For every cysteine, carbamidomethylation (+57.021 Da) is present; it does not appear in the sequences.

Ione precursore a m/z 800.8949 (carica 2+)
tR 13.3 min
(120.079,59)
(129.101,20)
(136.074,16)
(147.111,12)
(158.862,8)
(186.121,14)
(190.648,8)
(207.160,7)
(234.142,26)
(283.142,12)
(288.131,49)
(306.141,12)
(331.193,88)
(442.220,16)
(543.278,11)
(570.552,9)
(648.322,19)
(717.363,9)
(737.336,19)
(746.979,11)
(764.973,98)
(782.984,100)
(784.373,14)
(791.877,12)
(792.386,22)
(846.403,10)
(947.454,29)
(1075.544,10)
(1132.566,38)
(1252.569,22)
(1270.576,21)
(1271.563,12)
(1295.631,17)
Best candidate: GTFYGKTEEKEPSK (confidence 99%)
Modifications: none; Formula: C71H109N17O25; Backbone bonds with an ion: 9 of 13; Protein: Ribulose bisphosphate carboxylase/oxygenase activase, chloroplastic (At2g39730, A0A178VW63); Taxon: Arabidopsis thaliana; Observed mass: 1599.775 Da; Residues whose order the peaks leave open: G1-F3, E9-E11
Annotated peaks: 147.11 = y1+, 234.14 = y2+, 331.19 = y3+, 717.36 = y6+, 846.40 = y7+, 947.45 = y8+, 1075.54 = y9+, 1132.57 = y10+, 1295.63 = y11+, 648.32 = y11++, 306.14 = b3+, 1270.58 = b11+, 129.10 = y1-H2O+, 442.22 = y4-H2O+, 288.13 = b3-H2O+, 1252.57 = b11-H2O+, 791.88 = precursor-H2O++, 186.12 = int(GK), 120.08 = imm F, 136.07 = imm Y

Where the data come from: Species sampled: Arabidopsis thaliana. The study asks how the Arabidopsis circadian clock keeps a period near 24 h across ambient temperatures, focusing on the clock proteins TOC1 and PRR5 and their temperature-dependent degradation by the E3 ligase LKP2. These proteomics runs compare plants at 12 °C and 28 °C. The protein sample was treated with trypsin for digestion. The measurements used Orbitrap Exploris 480 as the mass spectrometer and HCD for fragmentation.